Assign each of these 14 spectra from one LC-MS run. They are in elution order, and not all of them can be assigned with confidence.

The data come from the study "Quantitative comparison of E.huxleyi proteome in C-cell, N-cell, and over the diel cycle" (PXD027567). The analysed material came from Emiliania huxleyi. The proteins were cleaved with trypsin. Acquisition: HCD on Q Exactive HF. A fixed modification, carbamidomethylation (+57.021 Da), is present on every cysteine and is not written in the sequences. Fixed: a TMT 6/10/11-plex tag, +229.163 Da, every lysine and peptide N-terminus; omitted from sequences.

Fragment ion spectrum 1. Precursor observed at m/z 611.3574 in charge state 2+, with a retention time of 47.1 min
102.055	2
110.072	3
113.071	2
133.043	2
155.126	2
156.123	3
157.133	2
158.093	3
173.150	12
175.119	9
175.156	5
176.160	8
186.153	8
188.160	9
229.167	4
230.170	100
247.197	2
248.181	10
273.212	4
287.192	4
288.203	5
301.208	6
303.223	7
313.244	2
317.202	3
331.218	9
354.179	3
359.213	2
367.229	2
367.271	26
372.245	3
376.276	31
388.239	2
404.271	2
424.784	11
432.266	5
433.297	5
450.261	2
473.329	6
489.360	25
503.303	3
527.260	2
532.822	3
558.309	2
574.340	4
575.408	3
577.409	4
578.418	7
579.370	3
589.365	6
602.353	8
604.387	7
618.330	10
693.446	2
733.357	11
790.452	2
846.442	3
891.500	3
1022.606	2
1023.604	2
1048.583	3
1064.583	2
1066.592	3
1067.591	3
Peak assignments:
* 376.276 = y1 +K
* 489.360 = y2 +L
* 604.387 = y3 +D
* 790.452 = y5 +AD
* 891.500 = y6 +T
* 331.218 = b1 +T
* 432.266 = b2 +T
* 503.303 = b3 +A
* 618.330 = b4 +D
* 733.357 = b5 +D
* 846.442 = b6 +L
* 303.223 = a1
* 404.271 = a2
* 602.353 = p-H2O²⁺
* 230.170 = intact tag
ID: TTADDLK, probable
Intensity explained: 50%; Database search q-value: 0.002; Source protein: tyrosine--tRNA ligase (EHUX00137_LOCUS22346, A0A7S3WGZ8)

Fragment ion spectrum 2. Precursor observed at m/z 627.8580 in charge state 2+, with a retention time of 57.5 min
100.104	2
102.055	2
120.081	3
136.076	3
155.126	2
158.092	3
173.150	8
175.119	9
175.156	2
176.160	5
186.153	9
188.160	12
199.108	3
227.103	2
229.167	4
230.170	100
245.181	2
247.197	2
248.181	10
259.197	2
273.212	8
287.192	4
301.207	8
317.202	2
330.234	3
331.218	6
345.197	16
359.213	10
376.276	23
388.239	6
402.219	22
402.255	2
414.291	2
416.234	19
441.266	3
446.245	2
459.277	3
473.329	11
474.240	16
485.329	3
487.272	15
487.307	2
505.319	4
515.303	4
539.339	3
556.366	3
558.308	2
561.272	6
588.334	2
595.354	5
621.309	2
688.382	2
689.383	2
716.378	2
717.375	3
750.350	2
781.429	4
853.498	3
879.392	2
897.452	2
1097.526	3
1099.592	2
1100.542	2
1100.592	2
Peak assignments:
* 376.276 = y1 +K
* 539.339 = y2 +Y
* 853.498 = y5 +INS
* 287.192 = b1 +G
* 402.219 = b2 +D
* 515.303 = b3 +I
* 716.378 = b5 +NS
* 259.197 = a1
* 487.307 = a3
* 688.382 = a5
* 136.076 = imm. Y
* 230.170 = intact tag
ID: GDINSYK, likely

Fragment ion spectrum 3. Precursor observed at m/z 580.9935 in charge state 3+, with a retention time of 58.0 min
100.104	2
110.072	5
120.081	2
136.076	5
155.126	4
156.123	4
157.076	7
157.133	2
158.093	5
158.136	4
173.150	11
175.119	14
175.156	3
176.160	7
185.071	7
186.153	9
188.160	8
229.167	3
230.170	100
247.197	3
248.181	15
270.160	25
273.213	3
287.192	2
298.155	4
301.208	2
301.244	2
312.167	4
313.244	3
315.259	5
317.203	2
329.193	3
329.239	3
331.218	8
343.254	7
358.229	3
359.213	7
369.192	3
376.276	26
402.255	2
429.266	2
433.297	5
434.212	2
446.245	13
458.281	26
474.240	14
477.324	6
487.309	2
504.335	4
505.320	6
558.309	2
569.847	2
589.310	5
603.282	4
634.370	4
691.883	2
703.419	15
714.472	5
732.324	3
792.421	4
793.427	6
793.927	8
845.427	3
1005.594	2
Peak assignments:
* 376.276 = y1 +K
* 505.320 = y2 +E
* 569.847 = y5²⁺ +EFK
* 634.370 = y6²⁺ +E
* 691.883 = y7²⁺ +D
* 359.213 = b1 +E
* 474.240 = b2 +D
* 603.282 = b3 +E
* 732.324 = b4 +E
* 487.309 = y2-H2O
* 331.218 = a1
* 446.245 = a2
* 120.081 = imm. F
* 230.170 = intact tag
ID: EDEEFKEK, confident
Intensity explained: 40%; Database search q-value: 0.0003

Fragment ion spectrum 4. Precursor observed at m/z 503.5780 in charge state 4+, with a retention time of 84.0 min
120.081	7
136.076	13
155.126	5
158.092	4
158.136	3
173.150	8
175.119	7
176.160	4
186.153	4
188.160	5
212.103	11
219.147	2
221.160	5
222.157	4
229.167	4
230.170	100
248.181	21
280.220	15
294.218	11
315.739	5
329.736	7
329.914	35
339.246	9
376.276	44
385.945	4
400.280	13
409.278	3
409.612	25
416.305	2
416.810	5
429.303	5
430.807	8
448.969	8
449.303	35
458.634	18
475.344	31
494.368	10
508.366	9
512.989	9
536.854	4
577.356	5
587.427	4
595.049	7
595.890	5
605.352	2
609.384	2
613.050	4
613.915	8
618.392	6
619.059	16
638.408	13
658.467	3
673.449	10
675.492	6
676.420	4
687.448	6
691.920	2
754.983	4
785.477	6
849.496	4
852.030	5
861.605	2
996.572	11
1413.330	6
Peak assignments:
* 376.276 = y1 +K
* 475.344 = y2 +V
* 638.408 = y3 +Y
* 785.477 = y4 +F
* 996.572 = y6 +PN
* 587.427 = b1 +K
* 294.218 = b1²⁺
* 658.467 = b2 +A
* 329.736 = b2²⁺
* 508.366 = b3²⁺ +K
* 339.246 = b3³⁺
* 613.915 = b5²⁺ +PN
* 409.612 = b5³⁺
* 687.448 = b6²⁺ +F
* 458.634 = b6³⁺
* 512.989 = b7³⁺ +Y
* 120.081 = imm. F
* 136.076 = imm. Y
* 230.170 = intact tag
ID: KAKPNFYVK, confident
Intensity explained: 51%; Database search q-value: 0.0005; Source protein: Multifunctional fusion protein (rbcS, Q4G3F3)

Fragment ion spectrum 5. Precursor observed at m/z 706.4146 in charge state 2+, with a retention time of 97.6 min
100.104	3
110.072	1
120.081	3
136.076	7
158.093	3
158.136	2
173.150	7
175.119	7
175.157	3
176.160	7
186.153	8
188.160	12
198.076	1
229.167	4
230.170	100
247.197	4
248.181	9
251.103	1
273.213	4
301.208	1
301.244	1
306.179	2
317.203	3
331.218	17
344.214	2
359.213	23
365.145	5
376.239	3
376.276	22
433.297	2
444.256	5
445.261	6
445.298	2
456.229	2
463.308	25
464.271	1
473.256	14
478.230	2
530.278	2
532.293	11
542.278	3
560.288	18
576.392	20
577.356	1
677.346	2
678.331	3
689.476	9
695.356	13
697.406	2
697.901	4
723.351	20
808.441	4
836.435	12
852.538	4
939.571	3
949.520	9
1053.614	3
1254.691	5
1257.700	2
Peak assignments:
* 376.276 = y1 +K
* 463.308 = y2 +S
* 576.392 = y3 +L
* 689.476 = y4 +I
* 852.538 = y5 +Y
* 939.571 = y6 +S
* 1053.614 = y7 +N
* 359.213 = b1 +E
* 473.256 = b2 +N
* 560.288 = b3 +S
* 723.351 = b4 +Y
* 836.435 = b5 +I
* 949.520 = b6 +L
* 445.298 = y2-H2O
* 456.229 = b2-NH3
* 542.278 = b3-H2O
* 331.218 = a1
* 445.261 = a2
* 532.293 = a3
* 695.356 = a4
* 808.441 = a5
* 697.406 = p-H2O²⁺
* 697.901 = p-NH3²⁺
* 251.103 = internal SY
* 365.145 = internal NSY
* 478.230 = internal NSYI
* 136.076 = imm. Y
* 230.170 = intact tag
ID: ENSYILSK, confident
Intensity explained: 76%; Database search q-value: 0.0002

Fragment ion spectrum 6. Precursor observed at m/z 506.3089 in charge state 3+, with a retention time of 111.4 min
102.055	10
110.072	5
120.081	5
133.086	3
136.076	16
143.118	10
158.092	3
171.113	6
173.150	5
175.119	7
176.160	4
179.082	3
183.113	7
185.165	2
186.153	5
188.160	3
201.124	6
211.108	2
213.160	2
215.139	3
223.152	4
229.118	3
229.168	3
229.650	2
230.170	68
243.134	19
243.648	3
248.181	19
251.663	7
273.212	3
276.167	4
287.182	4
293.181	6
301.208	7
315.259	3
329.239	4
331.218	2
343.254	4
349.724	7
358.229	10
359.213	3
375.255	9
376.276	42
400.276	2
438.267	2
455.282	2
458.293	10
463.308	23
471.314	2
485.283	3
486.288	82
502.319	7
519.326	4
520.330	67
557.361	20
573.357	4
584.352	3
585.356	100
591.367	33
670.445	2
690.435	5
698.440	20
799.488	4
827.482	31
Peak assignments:
* 376.276 = y1 +K
* 463.308 = y2 +S
* 520.330 = y3 +G
* 591.367 = y4 +A
* 690.435 = y5 +V
* 301.208 = b1 +A
* 358.229 = b2 +G
* 486.288 = b3 +Q
* 585.356 = b4 +V
* 698.440 = b5 +L
* 827.482 = b6 +E
* 223.152 = y2-H2O²⁺
* 502.319 = y3-H2O
* 251.663 = y3-H2O²⁺
* 573.357 = y4-H2O
* 287.182 = y4-H2O²⁺
* 273.212 = a1
* 458.293 = a3
* 557.361 = a4
* 670.445 = a5
* 799.488 = a6
* 143.118 = internal VA-CO
* 171.113 = internal VA
* 185.165 = internal VL-CO
* 201.124 = internal EV-CO
* 211.108 = internal EV-H2O
* 213.160 = internal VL
* 215.139 = internal LE-CO
* 229.118 = internal EV
* 243.134 = internal LE
* 102.055 = imm. E
* 230.170 = intact tag
ID: AGQVLEVAGSK, confident
Intensity explained: 80%; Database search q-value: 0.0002; Source protein: Vacuolar proton pump subunit B (ATPVB, R1ESF0)

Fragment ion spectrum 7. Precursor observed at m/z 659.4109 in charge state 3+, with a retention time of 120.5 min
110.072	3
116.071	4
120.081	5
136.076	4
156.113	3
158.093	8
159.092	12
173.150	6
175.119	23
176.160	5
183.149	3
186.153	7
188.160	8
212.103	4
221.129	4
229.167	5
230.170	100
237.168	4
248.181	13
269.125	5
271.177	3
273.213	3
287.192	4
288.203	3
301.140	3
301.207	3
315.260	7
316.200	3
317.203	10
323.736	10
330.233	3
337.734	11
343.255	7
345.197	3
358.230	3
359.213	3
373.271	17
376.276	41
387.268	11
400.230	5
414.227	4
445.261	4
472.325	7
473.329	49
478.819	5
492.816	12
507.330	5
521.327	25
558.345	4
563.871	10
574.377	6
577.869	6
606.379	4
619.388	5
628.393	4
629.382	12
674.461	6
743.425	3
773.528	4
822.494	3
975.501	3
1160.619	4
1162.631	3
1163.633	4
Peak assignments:
* 376.276 = y1 +K
* 473.329 = y2 +P
* 237.168 = y2²⁺
* 574.377 = y3 +T
* 822.494 = y5 +TF
* 317.203 = b1 +S
* 674.461 = b2 +K
* 337.734 = b2²⁺
* 773.528 = b3 +V
* 387.268 = b3²⁺
* 492.816 = b5²⁺ +PN
* 521.327 = b6²⁺ +G
* 577.869 = b7²⁺ +I
* 628.393 = b8²⁺ +T
* 619.388 = b8-H2O²⁺
* 269.125 = internal PNG
* 120.081 = imm. F
* 230.170 = intact tag
ID: SKVPNGITFTPK, confident
Intensity explained: 54%; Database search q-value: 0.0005

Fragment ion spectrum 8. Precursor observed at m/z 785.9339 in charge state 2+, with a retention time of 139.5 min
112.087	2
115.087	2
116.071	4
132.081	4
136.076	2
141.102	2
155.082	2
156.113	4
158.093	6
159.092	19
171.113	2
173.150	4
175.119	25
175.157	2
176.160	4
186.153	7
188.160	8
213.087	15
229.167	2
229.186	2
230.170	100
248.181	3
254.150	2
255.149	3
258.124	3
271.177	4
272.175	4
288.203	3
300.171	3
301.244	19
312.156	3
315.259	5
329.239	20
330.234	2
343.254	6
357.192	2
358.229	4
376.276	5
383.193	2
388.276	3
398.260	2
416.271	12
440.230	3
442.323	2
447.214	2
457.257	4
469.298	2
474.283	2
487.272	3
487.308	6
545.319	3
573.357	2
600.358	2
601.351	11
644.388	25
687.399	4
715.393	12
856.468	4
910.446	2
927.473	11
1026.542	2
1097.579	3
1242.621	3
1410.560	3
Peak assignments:
* 175.119 = y1 +R
* 288.203 = y2 +L
* 474.283 = y3 +W
* 545.319 = y4 +A
* 644.388 = y5 +V
* 856.468 = y7 +PD
* 1242.621 = y11
* 329.239 = b1 +V
* 416.271 = b2 +S
* 487.308 = b3 +A
* 601.351 = b4 +N
* 715.393 = b5 +N
* 927.473 = b7 +PD
* 1026.542 = b8 +V
* 1097.579 = b9 +A
* 158.093 = y1-NH3
* 271.177 = y2-NH3
* 457.257 = y3-NH3
* 398.260 = b2-H2O
* 469.298 = b3-H2O
* 910.446 = b7-NH3
* 301.244 = a1
* 388.276 = a2
* 573.357 = a4
* 687.399 = a5
* 171.113 = internal VA
* 213.087 = internal PD
* 258.124 = internal AW
* 272.175 = internal WL-CO
* 300.171 = internal WL
* 312.156 = internal PDV
* 357.192 = internal VAW
* 383.193 = internal PDVA
* 112.087 = imm. R-NH3
* 159.092 = imm. W
* 230.170 = intact tag
ID: VSANNPDVAWLR, confident
Intensity explained: 79%; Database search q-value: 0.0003; Source protein: Light harvesting protein (Lhcf4_2, R1DWS2)

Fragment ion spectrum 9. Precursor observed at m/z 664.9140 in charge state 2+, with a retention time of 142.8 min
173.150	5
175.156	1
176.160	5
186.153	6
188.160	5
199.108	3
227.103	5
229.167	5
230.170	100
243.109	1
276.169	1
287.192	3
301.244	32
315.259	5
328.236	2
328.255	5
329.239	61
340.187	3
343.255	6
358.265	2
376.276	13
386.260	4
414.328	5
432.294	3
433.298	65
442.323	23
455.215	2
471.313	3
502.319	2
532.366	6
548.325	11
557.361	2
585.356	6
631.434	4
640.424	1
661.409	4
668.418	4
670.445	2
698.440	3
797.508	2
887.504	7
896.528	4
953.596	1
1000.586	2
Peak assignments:
* 376.276 = y1 +K
* 433.298 = y2 +G
* 532.366 = y3 +V
* 887.504 = y6 +EEP
* 343.255 = b1 +L
* 442.323 = b2 +V
* 896.528 = b6
* 358.265 = y1-H2O
* 315.259 = a1
* 414.328 = a2
* 455.215 = internal VEEP
* 230.170 = intact tag
ID: LVEEPVGK, possible

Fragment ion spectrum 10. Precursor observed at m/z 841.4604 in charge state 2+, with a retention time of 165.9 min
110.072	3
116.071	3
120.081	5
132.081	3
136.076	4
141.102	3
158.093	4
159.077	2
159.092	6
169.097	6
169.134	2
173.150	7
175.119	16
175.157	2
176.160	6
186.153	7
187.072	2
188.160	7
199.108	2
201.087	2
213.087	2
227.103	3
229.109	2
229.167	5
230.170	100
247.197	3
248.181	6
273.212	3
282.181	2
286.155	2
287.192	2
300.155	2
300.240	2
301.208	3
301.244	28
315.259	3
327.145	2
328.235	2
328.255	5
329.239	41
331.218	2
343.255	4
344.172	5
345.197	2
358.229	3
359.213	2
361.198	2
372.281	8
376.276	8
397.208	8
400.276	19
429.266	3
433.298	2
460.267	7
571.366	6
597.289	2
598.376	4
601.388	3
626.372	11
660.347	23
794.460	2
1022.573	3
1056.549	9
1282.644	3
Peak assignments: no assignments
ID: unknown

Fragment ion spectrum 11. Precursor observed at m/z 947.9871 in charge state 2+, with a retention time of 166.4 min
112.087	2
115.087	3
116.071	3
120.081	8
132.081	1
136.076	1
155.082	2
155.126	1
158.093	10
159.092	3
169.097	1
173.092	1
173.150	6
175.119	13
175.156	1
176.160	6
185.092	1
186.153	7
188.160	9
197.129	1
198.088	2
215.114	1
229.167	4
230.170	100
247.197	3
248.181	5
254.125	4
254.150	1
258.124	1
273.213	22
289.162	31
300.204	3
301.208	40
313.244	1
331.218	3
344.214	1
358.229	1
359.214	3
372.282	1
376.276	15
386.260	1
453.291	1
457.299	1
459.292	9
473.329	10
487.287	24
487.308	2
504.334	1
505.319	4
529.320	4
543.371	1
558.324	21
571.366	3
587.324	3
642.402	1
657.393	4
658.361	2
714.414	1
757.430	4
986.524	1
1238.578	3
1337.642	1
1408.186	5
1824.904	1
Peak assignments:
* 175.119 = y1 +R
* 289.162 = y3 +GG
* 1238.578 = y14
* 1337.642 = y15 +V
* 301.208 = b1 +A
* 487.287 = b2 +W
* 558.324 = b3 +A
* 657.393 = b4 +V
* 714.414 = b5 +G
* 986.524 = b9
* 158.093 = y1-NH3
* 215.114 = y2-NH3
* 273.213 = a1
* 459.292 = a2
* 258.124 = internal WA
* 112.087 = imm. R-NH3
* 120.081 = imm. F
* 159.092 = imm. W
* 230.170 = intact tag
ID: AWAVGGGGTIFGSTDGGR, probable
Intensity explained: 68%; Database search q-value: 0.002

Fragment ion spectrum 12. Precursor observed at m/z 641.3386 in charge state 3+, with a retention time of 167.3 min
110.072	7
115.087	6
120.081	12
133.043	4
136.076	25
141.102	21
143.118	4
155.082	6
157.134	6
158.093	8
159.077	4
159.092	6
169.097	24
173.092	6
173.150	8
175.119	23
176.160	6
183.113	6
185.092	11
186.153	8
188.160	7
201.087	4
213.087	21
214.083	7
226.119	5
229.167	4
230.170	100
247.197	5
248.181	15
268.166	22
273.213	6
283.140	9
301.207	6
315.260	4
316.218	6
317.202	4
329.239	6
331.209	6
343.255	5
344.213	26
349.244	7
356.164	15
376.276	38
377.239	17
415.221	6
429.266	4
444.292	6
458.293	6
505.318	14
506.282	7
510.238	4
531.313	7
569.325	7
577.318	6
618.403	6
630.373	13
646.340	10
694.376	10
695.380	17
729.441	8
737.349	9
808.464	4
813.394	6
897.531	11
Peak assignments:
* 175.119 = y1 +R
* 331.209 = y3 +GV
* 444.292 = y4 +I
* 630.373 = y5 +W
* 729.441 = y6 +V
* 897.531 = y8 +PA
* 344.213 = b1 +N
* 569.325 = b3 +PQ
* 813.394 = b5 +ED
* 158.093 = y1-NH3
* 316.218 = a1
* 159.092 = imm. W
* 230.170 = intact tag
ID: NPQEDPDPAVWIGVR, confident
Intensity explained: 32%; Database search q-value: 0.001

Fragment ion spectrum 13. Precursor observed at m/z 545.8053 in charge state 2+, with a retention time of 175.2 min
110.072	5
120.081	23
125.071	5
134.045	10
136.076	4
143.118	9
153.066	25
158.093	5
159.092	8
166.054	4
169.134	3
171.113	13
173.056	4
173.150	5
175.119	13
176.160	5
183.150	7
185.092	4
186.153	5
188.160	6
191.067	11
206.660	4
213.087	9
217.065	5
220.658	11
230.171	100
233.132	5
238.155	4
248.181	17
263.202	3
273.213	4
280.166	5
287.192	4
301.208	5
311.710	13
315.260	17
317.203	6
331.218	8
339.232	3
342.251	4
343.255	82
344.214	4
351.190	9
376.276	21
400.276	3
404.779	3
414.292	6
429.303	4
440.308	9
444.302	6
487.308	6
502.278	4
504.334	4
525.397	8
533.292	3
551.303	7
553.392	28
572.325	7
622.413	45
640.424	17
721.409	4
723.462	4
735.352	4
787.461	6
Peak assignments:
* 134.045 = y1 +D
* 191.067 = y2 +G
* 343.255 = b1 +L
* 440.308 = b2 +P
* 553.392 = b3 +L
* 640.424 = b4 +S
* 787.461 = b5 +M(+15.99)
* 173.056 = y2-H2O
* 622.413 = b4-H2O
* 723.462 = b5-CH4SO
* 315.260 = a1
* 525.397 = a3
* 230.171 = intact tag
ID: LPLSM(+15.99)LGD, confident
Intensity explained: 49%; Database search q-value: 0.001

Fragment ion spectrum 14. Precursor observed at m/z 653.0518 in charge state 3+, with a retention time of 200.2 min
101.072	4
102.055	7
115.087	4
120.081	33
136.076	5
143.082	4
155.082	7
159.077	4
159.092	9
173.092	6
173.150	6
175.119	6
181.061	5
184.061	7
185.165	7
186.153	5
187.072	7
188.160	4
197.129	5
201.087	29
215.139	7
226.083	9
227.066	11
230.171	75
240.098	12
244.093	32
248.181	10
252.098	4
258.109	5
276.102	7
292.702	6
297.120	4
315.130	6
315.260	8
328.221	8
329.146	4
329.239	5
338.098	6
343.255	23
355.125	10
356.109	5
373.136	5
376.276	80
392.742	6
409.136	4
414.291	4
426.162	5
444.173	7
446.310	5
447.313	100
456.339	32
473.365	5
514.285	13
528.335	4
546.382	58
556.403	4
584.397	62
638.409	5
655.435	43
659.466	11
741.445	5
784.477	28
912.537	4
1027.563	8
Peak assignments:
* 376.276 = y1 +K
* 447.313 = y2 +A
* 546.382 = y3 +V
* 659.466 = y4 +I
* 343.255 = b1 +L
* 456.339 = b2 +L
* 584.397 = b3 +Q
* 655.435 = b4 +A
* 784.477 = b5 +E
* 912.537 = b6 +Q
* 1027.563 = b7 +D
* 638.409 = b4-NH3
* 315.260 = a1
* 556.403 = a3
* 115.087 = internal AA-CO
* 143.082 = internal AA
* 159.077 = internal DA-CO
* 173.092 = internal AE-CO
* 187.072 = internal DA
* 201.087 = internal AE
* 240.098 = internal EQ-H2O
* 244.093 = internal QD
* 258.109 = internal EQ
* 315.130 = internal QDA
* 329.146 = internal QAE
* 355.125 = internal EQD-H2O
* 373.136 = internal EQD
* 444.173 = internal AEQD
* 101.072 = imm. Q
* 102.055 = imm. E
* 230.171 = intact tag
ID: LLQAEQDAAEIVAK, confident
Intensity explained: 75%; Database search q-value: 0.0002